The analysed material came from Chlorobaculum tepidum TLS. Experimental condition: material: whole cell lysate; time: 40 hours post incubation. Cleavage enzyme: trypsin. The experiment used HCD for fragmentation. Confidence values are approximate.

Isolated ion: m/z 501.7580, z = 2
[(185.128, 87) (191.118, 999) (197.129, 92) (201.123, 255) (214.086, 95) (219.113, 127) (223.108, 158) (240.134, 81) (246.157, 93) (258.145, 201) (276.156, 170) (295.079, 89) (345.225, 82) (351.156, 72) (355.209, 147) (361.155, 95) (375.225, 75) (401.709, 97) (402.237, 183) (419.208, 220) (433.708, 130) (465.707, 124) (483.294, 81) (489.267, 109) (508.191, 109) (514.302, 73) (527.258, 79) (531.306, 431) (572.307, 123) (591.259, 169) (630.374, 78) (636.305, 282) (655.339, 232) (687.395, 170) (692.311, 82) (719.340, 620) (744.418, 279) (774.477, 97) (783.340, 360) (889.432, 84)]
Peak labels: 246.157 -> y(2), 345.225 -> y(3), 531.306 -> y(4), 630.374 -> y(5), 687.395 -> y(6), 744.418 -> y(7)
Putative IDs:
#1 SGNGGVWVAR, probability 0.99
Mods: none
Chemical formula: C43H67N15O13
Monoisotopic mass: 1001.5043 Da
Mass error: -2.8 ppm
Explained intensity: 16%
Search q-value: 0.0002
From protein: Penicillin-binding protein 1 (ponA, Q8KFZ4)
Observed mass: 1001.501 Da
Order not fixed by the main ion series: S1-N3, A9-R10
Likely interfering peptide: AFM[+15.9949]M[+15.9949]NVEK/2 at m/z 501.23, with 219.113 -> b(2), 276.156 -> y(2), 375.225 -> y(3), 489.267 -> y(4), 636.305 -> y(5), 783.340 -> y(6)